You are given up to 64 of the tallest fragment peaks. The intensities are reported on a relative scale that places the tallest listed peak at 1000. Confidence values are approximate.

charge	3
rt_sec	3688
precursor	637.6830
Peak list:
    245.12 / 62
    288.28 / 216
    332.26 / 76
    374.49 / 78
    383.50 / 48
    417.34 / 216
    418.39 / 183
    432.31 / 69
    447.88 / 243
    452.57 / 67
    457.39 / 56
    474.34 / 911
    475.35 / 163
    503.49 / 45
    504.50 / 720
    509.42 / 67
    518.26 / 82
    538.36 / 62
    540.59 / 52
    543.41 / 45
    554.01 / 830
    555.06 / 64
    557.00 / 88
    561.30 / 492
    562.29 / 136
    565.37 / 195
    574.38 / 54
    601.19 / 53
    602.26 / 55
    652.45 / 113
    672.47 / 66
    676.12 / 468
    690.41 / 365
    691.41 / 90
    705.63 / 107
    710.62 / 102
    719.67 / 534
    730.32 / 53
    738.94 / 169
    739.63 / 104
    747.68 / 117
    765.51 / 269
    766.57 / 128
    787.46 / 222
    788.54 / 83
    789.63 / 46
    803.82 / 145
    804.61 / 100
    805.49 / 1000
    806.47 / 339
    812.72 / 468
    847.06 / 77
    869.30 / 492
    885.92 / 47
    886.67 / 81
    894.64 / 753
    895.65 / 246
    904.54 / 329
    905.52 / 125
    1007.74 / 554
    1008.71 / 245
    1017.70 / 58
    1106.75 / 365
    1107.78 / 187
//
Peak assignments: 288.28: y2, 417.34: y3, 474.34: y4, 561.30: y5, 690.41: y6, 805.49: y7, 904.54: y8, 1017.70: y9, 509.42: y9++, 747.68: y13++, 652.45: b3, 765.51: b4, 894.64: b5, 447.88: b5++, 1007.74: b6, 504.50: b6++, 1106.75: b7, 554.01: b7++, 676.12: b9++, 719.67: b10++, 812.72: b12++, 869.30: b13++, 457.39: y4-NH3, 543.41: y5-H2O, 672.47: y6-H2O, 787.46: y7-H2O, 710.62: b10-H2O++, 475.35: y4 13C, 562.29: y5 13C, 691.41: y6 13C, 766.57: b4 13C, 788.54: y7-H2O 13C, 806.47: y7 13C, 895.65: b5 13C, 905.52: y8 13C, 1008.71: b6 13C, 1107.78: b7 13C
Top candidate: [+304.2054]-LFSIELVDESGEIR
Assignment confidence: very strong, 99%
Also possible: none in contention
Mods: an iTRAQ 8-plex tag on the N-terminus | Elemental formula: C78[13C]7H139N20[15N]O28 | Error: -1.7 ppm | Explained intensity: 84% | Bond coverage: 12 of 13 | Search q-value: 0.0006 | Protein match: Replication protein A subunit (Rpa1, Q7TP21) | Location: 208-221 | Precursor neutral mass: 1910.027 Da | Order not fixed by the main ion series: F2-S3

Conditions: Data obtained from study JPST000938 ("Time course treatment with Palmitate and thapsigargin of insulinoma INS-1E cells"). The material is from Rattus rattus. Experimental condition: material: INS-1E insulinoma cells; strain: INS-1E. The proteins had been digested by trypsin. Acquisition: CID on LTQ Orbitrap Velos. Fragment m/z values are accurate only to about 0.5.